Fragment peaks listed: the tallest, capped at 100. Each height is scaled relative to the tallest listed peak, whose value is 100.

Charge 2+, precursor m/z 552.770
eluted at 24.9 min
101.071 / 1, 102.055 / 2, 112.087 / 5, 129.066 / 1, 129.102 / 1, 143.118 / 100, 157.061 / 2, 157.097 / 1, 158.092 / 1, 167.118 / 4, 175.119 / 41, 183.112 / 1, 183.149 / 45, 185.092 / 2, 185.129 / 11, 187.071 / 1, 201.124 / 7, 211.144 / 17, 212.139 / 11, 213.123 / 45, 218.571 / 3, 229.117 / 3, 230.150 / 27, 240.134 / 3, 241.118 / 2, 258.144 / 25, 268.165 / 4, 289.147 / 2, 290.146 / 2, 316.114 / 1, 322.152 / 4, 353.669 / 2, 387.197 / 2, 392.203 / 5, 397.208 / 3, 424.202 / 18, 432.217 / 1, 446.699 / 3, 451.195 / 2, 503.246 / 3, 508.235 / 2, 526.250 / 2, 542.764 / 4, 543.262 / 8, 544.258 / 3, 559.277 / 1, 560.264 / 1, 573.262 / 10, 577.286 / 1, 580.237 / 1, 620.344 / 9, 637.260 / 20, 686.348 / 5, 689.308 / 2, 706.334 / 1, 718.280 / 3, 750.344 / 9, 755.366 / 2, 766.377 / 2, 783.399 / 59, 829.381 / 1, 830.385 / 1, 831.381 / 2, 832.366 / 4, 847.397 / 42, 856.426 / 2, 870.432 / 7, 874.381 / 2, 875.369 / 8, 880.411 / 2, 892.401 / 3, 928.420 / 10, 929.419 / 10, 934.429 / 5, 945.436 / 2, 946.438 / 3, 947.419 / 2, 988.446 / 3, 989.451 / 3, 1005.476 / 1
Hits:
* [Carbamidomethyl]-LSPLGEEM[Oxidation]R - 0.85
Formula: C45H77N13O17S
Matched intensity: 70%
Backbone bonds with an ion: 8 of 8
Source protein: Apolipoprotein A-I (APOA1, P02647)
Stretches of unproven order: none
Marked peaks:
ion	m/z
y1 +R	175.119
y2 +M[Oxidation]	322.152
y3 +E	451.195
y4 +E	580.237
y5 +G	637.260
y6 +L	750.344
y7 +P	847.397
y7^2	424.202
y8 +S	934.429
b2 +[Carbamidomethyl]-LS	258.144
y1-NH3	158.092
y3-CH4SO	387.197
y5-CH4SO	573.262
y6-CH4SO	686.348
y7-CH4SO	783.399
y7-H2O	829.381
y7-CH4SO^2	392.203
y8-CH4SO	870.432
b2-H2O	240.134
a1	143.118
a2	230.150
precursor-NH3^2	544.258
internal SP-CO	157.097
internal PL-CO	183.149
internal SP	185.092
internal GE	187.071
internal PL	211.144
internal PLG	268.165
internal GEE	316.114
internal PLGE	397.208
internal PLGEE	526.250
immonium E	102.055
immonium R-NH3	112.087

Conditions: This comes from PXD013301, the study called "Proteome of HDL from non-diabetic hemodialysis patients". The analysed material came from Homo sapiens. Experimental condition: material: HDL from plasma; clinical group: hemodialysis, non-diabetic. Enzyme: trypsin. Instrument: Q Exactive.